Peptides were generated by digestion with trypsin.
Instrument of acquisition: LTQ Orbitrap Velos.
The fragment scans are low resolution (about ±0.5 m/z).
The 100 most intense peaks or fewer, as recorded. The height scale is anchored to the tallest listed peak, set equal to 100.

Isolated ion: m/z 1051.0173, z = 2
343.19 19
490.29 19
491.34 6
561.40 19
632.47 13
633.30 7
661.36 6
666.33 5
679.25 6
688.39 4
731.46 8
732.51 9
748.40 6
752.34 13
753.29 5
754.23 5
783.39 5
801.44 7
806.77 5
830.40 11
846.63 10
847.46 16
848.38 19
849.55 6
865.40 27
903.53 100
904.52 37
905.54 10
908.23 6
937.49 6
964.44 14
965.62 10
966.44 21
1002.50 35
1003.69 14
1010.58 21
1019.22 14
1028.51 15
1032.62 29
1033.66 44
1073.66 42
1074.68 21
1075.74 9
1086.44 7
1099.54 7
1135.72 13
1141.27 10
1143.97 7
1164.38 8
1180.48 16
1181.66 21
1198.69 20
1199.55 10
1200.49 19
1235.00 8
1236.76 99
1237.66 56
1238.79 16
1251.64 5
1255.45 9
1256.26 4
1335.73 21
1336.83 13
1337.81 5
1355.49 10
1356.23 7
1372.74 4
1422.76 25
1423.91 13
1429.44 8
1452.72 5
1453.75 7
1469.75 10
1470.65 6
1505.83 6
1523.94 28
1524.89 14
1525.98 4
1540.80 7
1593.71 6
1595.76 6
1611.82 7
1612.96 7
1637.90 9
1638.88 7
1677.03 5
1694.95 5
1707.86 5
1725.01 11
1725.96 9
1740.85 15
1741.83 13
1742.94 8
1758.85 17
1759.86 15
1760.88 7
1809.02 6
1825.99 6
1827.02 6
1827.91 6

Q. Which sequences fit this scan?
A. M[Oxidation]QTSNTSVYAVGDVAAFPVK
How sure: 0.99

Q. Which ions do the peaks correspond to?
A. 343.19 is y(3), 490.29 is y(4), 491.34 is y(4) isotope, 561.40 is y(5), 632.47 is y(6), 661.36 is b(6)-H2O, 679.25 is b(6), 731.46 is y(7), 748.40 is b(7)-H2O, 846.63 is y(8), 847.46 is b(8)-H2O, 848.38 is b(8)-NH3, 849.55 is b(8)-NH3 isotope, 865.40 is b(8), 903.53 is y(9), 904.52 is y(9) isotope, 1002.50 is y(10), 1003.69 is y(10) isotope, 1010.58 is b(9)-H2O, 1028.51 is b(9), 1073.66 is y(11), 1074.68 is y(11) isotope, 1099.54 is b(10), 1180.48 is b(11)-H2O, 1198.69 is b(11), 1199.55 is b(11) isotope, 1236.76 is y(12), 1237.66 is y(12) isotope, 1255.45 is b(12), 1256.26 is b(12) isotope, 1335.73 is y(13), 1336.83 is y(13) isotope, 1422.76 is y(14), 1423.91 is y(14) isotope, 1452.72 is b(14)-NH3, 1469.75 is b(14), 1470.65 is b(14) isotope, 1505.83 is y(15)-H2O, 1523.94 is y(15), 1524.89 is y(15) isotope, 1540.80 is b(15), 1593.71 is b(16)-H2O, 1611.82 is b(16), 1612.96 is b(16) isotope, 1637.90 is y(16), 1638.88 is y(16) isotope, 1707.86 is y(17)-NH3, 1725.01 is y(17), 1725.96 is y(17) isotope, 1740.85 is b(17)-H2O, 1758.85 is b(17), 1759.86 is b(17) isotope, 1809.02 is y(18)-NH3, 1825.99 is y(18), 1827.02 is y(18) isotope

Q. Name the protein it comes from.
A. monodehydroascorbate reductase (NADH) (POPTR_001G346200, B9GI50, Populus trichocarpa), residues 284 to 303; it is shared, with other genes numbering 1.

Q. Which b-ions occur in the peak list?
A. b6, b8, b9, b10, b11, b12, b14, b15, b16 and b17.